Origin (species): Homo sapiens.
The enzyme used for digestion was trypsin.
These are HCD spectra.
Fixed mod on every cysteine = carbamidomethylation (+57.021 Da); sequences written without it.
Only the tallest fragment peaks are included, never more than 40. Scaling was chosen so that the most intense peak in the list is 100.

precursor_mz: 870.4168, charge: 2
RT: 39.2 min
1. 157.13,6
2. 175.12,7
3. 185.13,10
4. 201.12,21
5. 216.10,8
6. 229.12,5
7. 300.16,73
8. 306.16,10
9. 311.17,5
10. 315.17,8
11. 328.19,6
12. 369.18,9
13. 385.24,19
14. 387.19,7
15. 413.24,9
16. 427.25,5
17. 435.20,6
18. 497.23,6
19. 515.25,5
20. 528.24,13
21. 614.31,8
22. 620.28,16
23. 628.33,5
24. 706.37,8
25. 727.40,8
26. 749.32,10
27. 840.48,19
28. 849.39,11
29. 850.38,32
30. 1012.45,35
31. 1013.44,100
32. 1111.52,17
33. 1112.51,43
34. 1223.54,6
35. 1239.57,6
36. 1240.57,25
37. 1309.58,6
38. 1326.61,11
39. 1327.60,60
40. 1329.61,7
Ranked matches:
- IADISQVYTQ[Deamidated]NAEMR - almost certain, 98%
Mods: deamidation on Q10
Monoisotopic mass: 1738.8196 Da
Neutral mass: 1738.819 Da
Fragment matches: [(157.13, "a2"), (175.12, "y1"), (185.13, "b2"), (201.12, "internal-IS"), (216.10, "internal-SQ"), (229.12, "internal-DI"), (300.16, "b3"), (306.16, "y2"), (315.17, "internal-SQV"), (385.24, "a4"), (387.19, "internal-ADIS"), (413.24, "b4"), (435.20, "y3"), (620.28, "y5"), (628.33, "b6"), (727.40, "b7"), (749.32, "y6"), (850.38, "y7"), (1013.44, "y8"), (1112.51, "y9"), (1223.54, "y10-NH3"), (1240.57, "y10"), (1309.58, "y11-H2O"), (1327.60, "y11")]